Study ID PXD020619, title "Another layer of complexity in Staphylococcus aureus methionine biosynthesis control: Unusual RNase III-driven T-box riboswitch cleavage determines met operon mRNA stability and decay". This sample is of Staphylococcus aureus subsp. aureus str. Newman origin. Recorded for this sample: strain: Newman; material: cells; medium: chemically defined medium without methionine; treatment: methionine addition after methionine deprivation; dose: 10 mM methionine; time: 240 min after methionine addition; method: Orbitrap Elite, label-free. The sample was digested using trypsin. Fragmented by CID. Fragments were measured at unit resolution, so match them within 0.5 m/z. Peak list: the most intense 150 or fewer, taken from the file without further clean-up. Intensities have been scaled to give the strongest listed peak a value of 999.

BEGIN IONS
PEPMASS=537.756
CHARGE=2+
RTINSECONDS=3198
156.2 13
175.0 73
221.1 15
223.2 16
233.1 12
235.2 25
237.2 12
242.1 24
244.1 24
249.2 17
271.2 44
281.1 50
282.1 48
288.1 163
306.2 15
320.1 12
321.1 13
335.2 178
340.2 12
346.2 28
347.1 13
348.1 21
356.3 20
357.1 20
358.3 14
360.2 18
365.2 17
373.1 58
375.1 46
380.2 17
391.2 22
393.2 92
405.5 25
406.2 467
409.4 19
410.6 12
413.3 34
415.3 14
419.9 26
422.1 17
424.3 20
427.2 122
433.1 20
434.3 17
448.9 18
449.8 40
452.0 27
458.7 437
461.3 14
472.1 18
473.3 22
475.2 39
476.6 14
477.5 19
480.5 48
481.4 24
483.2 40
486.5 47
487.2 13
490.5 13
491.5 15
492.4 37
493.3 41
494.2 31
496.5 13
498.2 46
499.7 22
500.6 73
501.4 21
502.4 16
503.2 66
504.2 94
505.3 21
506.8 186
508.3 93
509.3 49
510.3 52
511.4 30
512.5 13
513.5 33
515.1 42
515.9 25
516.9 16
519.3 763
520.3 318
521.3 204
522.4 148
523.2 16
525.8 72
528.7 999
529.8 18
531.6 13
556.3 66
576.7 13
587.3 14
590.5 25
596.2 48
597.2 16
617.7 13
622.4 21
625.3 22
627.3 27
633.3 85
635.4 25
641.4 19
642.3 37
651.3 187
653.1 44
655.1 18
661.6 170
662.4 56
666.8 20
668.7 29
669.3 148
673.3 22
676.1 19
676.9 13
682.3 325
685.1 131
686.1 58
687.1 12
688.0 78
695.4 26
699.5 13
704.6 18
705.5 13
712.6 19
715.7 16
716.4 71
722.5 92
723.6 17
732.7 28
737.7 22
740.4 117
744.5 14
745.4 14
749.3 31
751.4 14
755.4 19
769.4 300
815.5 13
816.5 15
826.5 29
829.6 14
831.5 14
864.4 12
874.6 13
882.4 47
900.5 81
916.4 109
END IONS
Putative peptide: GTFSYLAC[Carbamidomethyl]R [99%]
Modifications: carbamidomethylation on C8 | Calculated monoisotopic mass: 1073.4964 Da | Cleavages seen: 7 of 8 | Protein: Prephenate dehydratase (NWMN_1853, A0A0H3KDU2) | Residues: 10-18 | Order taken from the database: G1-T2
Ion assignments:
288.1,b3-H2O+
335.2,y2+
375.1,b4-H2O+
393.2,b4+
406.2,y3+
458.7,y7++
519.3,y4+
520.3,y4+ 13C
528.7,parent-H2O++
556.3,b5+
651.3,b6-H2O+
669.3,b6+
682.3,y5+
740.4,b7+
769.4,y6+
882.4,b8-H2O+
900.5,b8+
916.4,y7+